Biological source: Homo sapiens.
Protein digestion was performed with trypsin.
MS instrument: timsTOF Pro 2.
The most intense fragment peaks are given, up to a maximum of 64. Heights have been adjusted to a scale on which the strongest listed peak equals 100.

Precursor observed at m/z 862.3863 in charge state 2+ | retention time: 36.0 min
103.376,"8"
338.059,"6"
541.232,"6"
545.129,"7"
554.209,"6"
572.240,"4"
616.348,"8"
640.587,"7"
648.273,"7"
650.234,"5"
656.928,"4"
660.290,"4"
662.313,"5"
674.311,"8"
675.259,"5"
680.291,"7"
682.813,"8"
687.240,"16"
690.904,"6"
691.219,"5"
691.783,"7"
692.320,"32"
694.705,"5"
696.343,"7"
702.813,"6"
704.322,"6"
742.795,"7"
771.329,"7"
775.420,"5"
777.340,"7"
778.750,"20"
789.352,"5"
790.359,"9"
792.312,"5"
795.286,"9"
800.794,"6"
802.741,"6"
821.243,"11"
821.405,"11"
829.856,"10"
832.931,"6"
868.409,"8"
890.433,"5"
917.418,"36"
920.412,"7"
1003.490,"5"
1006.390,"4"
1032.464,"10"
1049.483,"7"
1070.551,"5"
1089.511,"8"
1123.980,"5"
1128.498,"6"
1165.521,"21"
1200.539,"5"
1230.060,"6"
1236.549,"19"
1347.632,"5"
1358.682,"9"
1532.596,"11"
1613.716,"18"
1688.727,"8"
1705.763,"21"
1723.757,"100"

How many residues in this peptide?
It contains 17 residues.

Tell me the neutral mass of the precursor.
1722.758 Da [(m/z − 1.00728) × 2].

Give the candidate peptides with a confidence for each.
GSSGAQATFPQGPSM(ox)ER
Probability: 99%
Competing matches: n/a

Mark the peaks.
541.23 (b(7)-H2O) | 660.29 (b(8)) | 674.31 (y(12)-NH3²⁺) | 675.26 (y(6)-NH3) | 682.81 (y(12)²⁺) | 789.35 (b(9)-H2O) | 790.36 (y(15)²⁺) | 917.42 (y(8)) | 1032.46 (b(11)) | 1165.52 (y(10)) | 1236.55 (y(11)) | 1532.60 (b(16)-NH3) | 1723.76 (precursor)

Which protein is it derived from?
Kunitz-type protease inhibitor 1 (SPINT1, O43278), residues 310 to 326.

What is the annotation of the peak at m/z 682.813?
The peak at m/z 682.813 is the ion y(12)²⁺, which here means the last 12 residues (QATFPQGPSMER), charge 2+.